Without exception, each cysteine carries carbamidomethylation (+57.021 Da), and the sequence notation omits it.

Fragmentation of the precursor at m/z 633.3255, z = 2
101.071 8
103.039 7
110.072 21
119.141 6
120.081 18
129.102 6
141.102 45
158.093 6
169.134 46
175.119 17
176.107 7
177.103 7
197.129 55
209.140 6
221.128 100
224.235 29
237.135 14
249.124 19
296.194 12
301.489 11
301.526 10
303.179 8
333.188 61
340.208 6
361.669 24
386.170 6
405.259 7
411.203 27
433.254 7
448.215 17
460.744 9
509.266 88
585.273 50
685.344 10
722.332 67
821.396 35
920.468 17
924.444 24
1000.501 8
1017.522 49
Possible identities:
1. TFPVVHHDGTR (prob. 0.99)
Mods: none
Elemental formula: C56H84N18O16
Error: +4.1 ppm
Bond coverage: 8 of 10
Interpreted peaks:
101.071 8 unassigned
103.039 7 unassigned
110.072 21 immonium H
119.141 6 unassigned
120.081 18 immonium F
129.102 6 unassigned
141.102 45 unassigned
158.093 6 y1-NH3
169.134 46 int. PV-CO
175.119 17 y1
176.107 7 unassigned
177.103 7 unassigned
197.129 55 int. PV
209.140 6 int. VH-CO
221.128 100 a2
224.235 29 unassigned
237.135 14 int. VH
249.124 19 b2
296.194 12 int. PVV
301.489 11 unassigned
301.526 10 unassigned
303.179 8 unassigned
333.188 61 y3
340.208 6 unassigned
361.669 24 y6++
386.170 6 unassigned
405.259 7 unassigned
411.203 27 y7++
433.254 7 int. PVVH
448.215 17 y4
460.744 9 unassigned
509.266 88 y9++
585.273 50 y5
685.344 10 int. PVVHHD
722.332 67 y6
821.396 35 y7
920.468 17 y8
924.444 24 unassigned
1000.501 8 y9-NH3
1017.522 49 y9

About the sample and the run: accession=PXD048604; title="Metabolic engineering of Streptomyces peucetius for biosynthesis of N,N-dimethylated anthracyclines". The sample material stems from Streptomyces peucetius subsp. caesius. Digestion: trypsin. Data were collected with HCD fragmentation on Q Exactive HF.